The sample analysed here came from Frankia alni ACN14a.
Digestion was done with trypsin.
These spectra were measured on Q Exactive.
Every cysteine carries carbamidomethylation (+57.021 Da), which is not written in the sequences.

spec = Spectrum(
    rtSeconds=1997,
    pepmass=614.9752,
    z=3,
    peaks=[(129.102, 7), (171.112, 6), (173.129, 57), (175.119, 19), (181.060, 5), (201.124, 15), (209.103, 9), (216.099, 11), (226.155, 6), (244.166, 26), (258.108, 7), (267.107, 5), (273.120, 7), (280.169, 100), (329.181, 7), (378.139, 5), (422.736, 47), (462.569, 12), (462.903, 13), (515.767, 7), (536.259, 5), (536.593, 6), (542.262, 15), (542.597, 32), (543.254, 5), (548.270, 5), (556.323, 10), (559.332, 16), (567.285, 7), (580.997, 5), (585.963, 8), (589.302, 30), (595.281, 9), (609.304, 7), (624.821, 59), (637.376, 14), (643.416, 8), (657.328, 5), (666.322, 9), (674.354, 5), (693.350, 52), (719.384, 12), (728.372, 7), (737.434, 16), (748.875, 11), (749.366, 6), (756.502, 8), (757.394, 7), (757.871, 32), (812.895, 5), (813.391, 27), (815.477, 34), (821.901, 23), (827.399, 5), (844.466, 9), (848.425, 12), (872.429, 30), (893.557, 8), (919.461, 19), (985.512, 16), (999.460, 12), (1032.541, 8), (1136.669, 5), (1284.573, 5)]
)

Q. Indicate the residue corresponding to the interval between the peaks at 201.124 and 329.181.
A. A difference of 128.057 is observed; it matches glutamine (Q), residue mass 128.059.

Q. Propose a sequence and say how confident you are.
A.
#1 SLQEHAFADVADVRER (0.99)

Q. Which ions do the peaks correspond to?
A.
m/z 175.119: y1
m/z 559.332: y4
m/z 280.169: y4++
m/z 674.354: y5
m/z 844.466: y7
m/z 422.736: y7++
m/z 515.767: y9++
m/z 589.302: y10++
m/z 624.821: y11++
m/z 693.350: y12++
m/z 757.871: y13++
m/z 821.901: y14++
m/z 548.270: y14+++
m/z 585.963: y15+++
m/z 201.124: b2
m/z 329.181: b3
m/z 595.281: b5
m/z 666.322: b6
m/z 813.391: b7
m/z 999.460: b9
m/z 657.328: y5-NH3
m/z 728.372: y6-NH3
m/z 812.895: y14-H2O++
m/z 173.129: a2
m/z 567.285: a5
m/z 609.304: parent-NH3+++
m/z 171.112: internal VA
m/z 209.103: internal HA
m/z 258.108: internal QE
m/z 267.107: internal EH